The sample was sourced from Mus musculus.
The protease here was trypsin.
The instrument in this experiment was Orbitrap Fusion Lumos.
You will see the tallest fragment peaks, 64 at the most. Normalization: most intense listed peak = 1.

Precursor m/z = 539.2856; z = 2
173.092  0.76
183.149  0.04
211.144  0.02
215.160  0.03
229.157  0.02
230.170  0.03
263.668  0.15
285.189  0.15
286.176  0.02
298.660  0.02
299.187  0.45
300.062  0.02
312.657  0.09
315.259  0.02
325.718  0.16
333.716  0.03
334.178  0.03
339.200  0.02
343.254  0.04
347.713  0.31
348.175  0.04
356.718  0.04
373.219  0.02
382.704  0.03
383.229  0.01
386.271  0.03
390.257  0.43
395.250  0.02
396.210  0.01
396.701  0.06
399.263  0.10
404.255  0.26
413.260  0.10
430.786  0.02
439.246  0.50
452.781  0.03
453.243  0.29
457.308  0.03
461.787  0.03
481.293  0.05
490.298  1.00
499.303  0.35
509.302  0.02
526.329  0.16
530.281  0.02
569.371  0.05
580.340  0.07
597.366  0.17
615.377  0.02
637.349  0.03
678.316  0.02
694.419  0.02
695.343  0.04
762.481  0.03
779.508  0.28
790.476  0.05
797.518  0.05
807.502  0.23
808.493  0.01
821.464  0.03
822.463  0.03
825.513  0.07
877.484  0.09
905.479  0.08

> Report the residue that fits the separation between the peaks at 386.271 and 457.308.
The match is alanine (A): gap 71.037, residue mass 71.037.

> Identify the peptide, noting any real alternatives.
[+229.1629]-RAS[+79.9663]APLPG, probability 0.99

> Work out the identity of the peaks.
173.092 is y2 | 286.176 is y3 | 383.229 is y4 | 386.271 is b1 | 457.308 is b2 | 695.343 is b4 | 348.175 is b4^2+ | 396.701 is b5^2+ | 905.479 is b6 | 453.243 is b6^2+ | 526.329 is b3-H3PO4 | 597.366 is b4-H3PO4 | 678.316 is b4-NH3 | 299.187 is b4-H3PO4^2+ | 694.419 is b5-H3PO4 | 347.713 is b5-H3PO4^2+ | 807.502 is b6-H3PO4 | 404.255 is b6-H3PO4^2+ | 452.781 is b7-H3PO4^2+ | 877.484 is a6 | 490.298 is prec-H3PO4^2+ | 530.281 is prec-H2O^2+ | 183.149 is int. PL-CO | 211.144 is int. PL | 230.170 is cleaved tag

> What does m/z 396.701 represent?
m/z 396.701 corresponds to b5^2+, i.e. the first 5 residues (RASAP), charge 2+.

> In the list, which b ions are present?
b1, b2, b4, b5 and b6.

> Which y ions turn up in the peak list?
y2, y3 and y4.